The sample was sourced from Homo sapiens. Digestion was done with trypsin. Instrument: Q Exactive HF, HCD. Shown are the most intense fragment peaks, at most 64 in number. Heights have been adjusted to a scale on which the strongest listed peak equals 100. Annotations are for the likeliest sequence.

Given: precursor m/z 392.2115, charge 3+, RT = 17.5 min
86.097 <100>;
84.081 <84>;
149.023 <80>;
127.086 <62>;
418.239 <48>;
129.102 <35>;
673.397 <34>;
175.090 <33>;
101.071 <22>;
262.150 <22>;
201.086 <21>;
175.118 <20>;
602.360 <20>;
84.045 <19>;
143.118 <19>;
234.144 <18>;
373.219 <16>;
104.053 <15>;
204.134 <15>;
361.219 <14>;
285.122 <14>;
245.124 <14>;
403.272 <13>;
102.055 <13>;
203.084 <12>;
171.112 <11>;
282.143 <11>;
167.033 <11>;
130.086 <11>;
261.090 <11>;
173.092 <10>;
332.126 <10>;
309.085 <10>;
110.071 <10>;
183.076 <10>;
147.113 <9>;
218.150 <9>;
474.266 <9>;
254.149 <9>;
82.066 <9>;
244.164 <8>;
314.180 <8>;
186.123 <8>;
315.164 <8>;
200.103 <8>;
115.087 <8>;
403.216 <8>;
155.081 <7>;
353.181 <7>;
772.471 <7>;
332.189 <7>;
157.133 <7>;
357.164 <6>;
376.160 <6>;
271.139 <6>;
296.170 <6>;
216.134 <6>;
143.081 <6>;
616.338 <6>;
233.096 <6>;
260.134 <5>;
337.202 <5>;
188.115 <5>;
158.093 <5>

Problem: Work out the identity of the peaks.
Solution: 147.113 y1 +K; 218.150 y2 +A; 602.360 y6; 673.397 y7 +A; 337.202 y7++; 772.471 y8 +V; 203.084 b2 +AM; 332.126 b3 +E; 129.102 y1-H2O; 130.086 y1-NH3; 175.090 a2; 84.045 immonium E-H2O; 84.081 immonium K-NH3; 101.071 immonium Q; 102.055 immonium E; 104.053 immonium M

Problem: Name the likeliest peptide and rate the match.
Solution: AMEAVAAQGKAK - near certain, 99%

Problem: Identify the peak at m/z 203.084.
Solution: That's b2 at m/z 203.084, in other words the first 2 residues (AM), charge 1+.

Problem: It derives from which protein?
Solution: Phosphoglycerate mutase 2 (PGAM2, P15259), residues 242 to 253 (other genes whose proteins hold it: 1).

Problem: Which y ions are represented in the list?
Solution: y1, y2, y6, y7 and y8.

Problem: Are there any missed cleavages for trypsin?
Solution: 1, located after K10.